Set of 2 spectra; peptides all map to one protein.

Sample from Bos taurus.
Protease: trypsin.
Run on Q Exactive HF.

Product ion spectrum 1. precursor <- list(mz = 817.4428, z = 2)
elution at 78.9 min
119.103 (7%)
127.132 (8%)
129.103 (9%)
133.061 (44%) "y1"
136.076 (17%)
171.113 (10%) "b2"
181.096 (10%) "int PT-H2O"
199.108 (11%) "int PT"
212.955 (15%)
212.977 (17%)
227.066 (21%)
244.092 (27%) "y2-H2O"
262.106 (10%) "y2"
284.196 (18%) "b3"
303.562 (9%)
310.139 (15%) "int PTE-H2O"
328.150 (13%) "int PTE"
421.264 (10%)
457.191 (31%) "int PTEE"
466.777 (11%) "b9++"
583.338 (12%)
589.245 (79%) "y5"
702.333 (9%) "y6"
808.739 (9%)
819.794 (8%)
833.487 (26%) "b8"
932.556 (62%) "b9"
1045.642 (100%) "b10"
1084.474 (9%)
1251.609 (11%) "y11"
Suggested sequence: IGIVELAHVLPTEEN (secure, 99%)

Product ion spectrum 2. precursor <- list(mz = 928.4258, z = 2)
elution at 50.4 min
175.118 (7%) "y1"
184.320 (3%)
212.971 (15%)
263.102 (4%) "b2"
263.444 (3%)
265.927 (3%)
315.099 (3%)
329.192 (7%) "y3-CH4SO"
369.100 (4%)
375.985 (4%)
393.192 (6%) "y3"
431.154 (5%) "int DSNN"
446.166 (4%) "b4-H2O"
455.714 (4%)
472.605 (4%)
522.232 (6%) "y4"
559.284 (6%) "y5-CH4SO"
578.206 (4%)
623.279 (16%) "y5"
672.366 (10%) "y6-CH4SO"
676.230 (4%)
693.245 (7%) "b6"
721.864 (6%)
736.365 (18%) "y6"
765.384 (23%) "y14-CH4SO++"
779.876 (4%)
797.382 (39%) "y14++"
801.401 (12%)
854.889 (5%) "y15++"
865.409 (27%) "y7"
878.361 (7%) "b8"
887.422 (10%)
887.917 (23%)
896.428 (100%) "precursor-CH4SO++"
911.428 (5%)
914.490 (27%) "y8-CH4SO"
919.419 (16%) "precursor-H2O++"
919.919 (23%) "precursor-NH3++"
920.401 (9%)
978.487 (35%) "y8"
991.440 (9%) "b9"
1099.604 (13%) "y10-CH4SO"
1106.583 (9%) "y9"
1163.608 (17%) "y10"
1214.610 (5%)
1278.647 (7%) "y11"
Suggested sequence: FDSNNDGKLELTEM[+15.9949]AR (secure, 99%)

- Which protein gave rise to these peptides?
  Calbindin (CALB1, P04467).

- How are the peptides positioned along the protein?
  IGIVELAHVLPTEEN (73-87), FDSNNDGKLELTEMAR (154-169).

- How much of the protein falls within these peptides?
  Of 261 residues, they cover 31 (12%).